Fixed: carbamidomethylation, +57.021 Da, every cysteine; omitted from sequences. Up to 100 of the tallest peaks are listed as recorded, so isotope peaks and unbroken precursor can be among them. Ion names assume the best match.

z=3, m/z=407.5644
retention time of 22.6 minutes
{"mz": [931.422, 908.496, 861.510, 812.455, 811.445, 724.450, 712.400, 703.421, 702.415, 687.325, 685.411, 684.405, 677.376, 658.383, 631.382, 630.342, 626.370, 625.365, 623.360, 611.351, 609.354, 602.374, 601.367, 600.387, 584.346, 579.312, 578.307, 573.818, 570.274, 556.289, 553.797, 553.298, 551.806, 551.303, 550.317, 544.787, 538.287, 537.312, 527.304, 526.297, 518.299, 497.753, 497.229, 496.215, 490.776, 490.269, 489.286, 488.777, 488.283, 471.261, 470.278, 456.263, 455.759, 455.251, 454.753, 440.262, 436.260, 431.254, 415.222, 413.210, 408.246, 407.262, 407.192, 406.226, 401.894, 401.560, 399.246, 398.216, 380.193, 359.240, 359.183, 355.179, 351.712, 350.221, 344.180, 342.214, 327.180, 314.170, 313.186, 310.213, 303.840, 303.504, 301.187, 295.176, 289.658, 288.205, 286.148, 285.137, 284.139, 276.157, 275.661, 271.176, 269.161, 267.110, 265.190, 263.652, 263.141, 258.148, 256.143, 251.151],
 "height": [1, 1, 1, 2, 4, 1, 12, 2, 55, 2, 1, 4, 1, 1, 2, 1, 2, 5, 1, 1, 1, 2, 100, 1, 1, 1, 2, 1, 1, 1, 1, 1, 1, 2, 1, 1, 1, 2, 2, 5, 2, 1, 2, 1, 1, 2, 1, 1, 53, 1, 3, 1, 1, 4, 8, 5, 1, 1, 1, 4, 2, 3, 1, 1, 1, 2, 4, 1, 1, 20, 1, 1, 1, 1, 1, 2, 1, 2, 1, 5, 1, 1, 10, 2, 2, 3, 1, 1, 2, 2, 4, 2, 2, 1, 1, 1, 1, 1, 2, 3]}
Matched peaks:
y2 +EK 276.157
y3 +H 413.210
y4 +L 526.297
y4²⁺ 263.652
y5 +V 625.365
y6 +W 811.445
y7 +P 908.496
y7²⁺ 454.753
y7³⁺ 303.504
y8²⁺ +A 490.269
y8³⁺ 327.180
b3 +QIA 313.186
y2-H2O 258.148
b3-H2O 295.176
b5-H2O 578.307
b6-H2O 677.376
prec-H2O³⁺ 401.560
y7³⁺ 13C 303.840
prec-H2O³⁺ 13C 401.894
y7²⁺ 13C 455.251
y4 13C 527.304
b5-H2O 13C 579.312
y5 13C 626.370
y6 13C 812.455
Candidate peptides:
* QIAPWVLHEK: high, 90%
Mods: none
Intensity explained: 13%
Backbone bonds with an ion: 7 of 9
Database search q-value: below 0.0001
Protein match: ATPase, AAA family (MXAN_0309, Q1DFI4)
Organism: Myxococcus xanthus
Order taken from the database: Q1-I2, E9-K10
Another precursor seems to contribute: FHLTGMPPAPR [z=3] - b3 398.216, y4 440.262, y5 537.312, b5 556.289, b6 687.325

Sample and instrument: This one is from Myxococcus xanthus DK 1622. Sample details: strain: DK1622 background; material: cells. Proteins were cut into peptides with trypsin. Note that the data were acquired on Orbitrap Exploris 480 with HCD fragmentation.